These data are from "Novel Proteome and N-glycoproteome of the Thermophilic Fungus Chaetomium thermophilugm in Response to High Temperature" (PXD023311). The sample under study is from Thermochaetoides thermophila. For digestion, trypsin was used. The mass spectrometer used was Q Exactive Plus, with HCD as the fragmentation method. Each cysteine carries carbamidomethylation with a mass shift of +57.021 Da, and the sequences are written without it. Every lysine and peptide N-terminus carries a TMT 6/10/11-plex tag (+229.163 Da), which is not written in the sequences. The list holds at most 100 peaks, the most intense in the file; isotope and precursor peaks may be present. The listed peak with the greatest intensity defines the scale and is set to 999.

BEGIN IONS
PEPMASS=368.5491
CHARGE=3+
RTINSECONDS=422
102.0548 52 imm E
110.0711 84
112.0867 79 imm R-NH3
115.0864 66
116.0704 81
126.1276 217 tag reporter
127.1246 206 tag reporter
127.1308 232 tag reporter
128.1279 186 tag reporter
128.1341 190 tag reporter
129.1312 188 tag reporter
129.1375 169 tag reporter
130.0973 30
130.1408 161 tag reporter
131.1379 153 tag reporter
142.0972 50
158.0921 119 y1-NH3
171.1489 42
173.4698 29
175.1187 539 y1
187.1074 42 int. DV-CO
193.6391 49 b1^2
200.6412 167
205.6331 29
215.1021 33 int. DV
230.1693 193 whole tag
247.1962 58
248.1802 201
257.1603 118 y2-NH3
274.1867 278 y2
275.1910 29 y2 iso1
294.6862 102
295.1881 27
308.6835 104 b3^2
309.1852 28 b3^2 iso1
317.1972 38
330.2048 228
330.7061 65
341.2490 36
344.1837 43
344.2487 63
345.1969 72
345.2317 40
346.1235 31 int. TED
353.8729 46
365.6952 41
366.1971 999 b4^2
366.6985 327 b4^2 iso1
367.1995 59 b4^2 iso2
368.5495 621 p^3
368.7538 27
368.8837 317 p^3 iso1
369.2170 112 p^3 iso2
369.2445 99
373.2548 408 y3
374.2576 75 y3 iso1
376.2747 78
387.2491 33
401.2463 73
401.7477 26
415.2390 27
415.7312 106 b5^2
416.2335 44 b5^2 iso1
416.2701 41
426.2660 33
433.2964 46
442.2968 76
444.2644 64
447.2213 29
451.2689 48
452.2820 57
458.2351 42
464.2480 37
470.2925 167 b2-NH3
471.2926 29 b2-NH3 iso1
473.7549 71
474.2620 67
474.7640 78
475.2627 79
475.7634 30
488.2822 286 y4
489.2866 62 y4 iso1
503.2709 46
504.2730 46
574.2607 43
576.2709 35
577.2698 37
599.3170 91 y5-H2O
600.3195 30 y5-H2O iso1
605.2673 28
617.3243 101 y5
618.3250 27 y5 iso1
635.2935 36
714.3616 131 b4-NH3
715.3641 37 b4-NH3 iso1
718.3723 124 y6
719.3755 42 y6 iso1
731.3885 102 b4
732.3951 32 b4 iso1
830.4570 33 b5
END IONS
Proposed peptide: RTEDVVR (99%)
Mods: only the fixed ones; Precursor mass error: -3.9 ppm; Bonds covered: 6 of 6; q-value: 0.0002; Organism: Chaetomium thermophilum; Neutral mass: 1102.625 Da; Stretches of unproven order: none